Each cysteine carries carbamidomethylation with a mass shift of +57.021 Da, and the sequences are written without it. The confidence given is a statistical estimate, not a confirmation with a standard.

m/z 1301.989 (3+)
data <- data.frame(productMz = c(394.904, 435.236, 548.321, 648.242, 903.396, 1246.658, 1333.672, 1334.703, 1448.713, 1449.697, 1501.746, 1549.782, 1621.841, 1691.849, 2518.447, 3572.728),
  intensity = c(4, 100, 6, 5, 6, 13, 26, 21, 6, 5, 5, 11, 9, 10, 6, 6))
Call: SRAEEMAQSLGLQVNGIVSIEAATDSPNPYGGLIPYR
Posterior probability: 60%
Not ruled out: anything else 40%
Peaks accounted for: 435.236 y3 | 548.321 y4 | 903.396 b8 | 1246.658 y11 | 1333.672 y12 | 1448.713 y13 | 1549.782 y14 | 1691.849 y16 | 3572.728 y34-NH3

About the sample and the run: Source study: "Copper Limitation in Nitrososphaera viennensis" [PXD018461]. The origin of the sample is Nitrososphaera viennensis EN76. Experimental condition: strain: EN76; material: cells; treatment: copper limitation (TETA chelator); time: 13 days; extract: TRIzol protein extract. Peptides were produced with trypsin as the protease. These spectra were measured on Q Exactive Plus. The software merged each recognised isotope cluster into one peak at charge 1.